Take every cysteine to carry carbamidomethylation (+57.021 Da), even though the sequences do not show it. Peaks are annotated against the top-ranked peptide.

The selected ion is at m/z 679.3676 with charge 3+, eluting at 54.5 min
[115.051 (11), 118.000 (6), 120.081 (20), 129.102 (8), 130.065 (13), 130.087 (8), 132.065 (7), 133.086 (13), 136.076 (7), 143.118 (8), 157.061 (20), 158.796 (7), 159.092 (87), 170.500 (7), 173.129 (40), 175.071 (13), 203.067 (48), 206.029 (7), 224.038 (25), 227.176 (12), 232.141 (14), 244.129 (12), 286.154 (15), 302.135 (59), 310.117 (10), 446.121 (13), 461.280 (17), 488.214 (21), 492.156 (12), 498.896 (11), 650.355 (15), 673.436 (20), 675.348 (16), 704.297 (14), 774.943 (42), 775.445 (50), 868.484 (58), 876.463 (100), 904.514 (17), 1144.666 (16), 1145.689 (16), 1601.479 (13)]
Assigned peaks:
232.141  y2
461.280  y4
673.436  y6
1144.666  y10
774.943  y14(2+)
650.355  y17(3+)
203.067  b2
302.135  b3
488.214  b4
175.071  a2
120.081  Imm-F
159.092  Imm-W
775.445  y14(2+) isotope
Top hit: SDVWSFGILQTELVTKGR (90%)
Molecular formula: C92H146N24O28 | Calculated monoisotopic mass: 2035.0738 Da | Precursor error: +3.5 ppm | Intensity explained: 46% | Cleavages seen: 8 of 17 | Protein's organism: Homo sapiens | Precursor neutral mass: 2035.081 Da

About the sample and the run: Organism(s): Homo sapiens. Digestion: trypsin. Fragmented by HCD.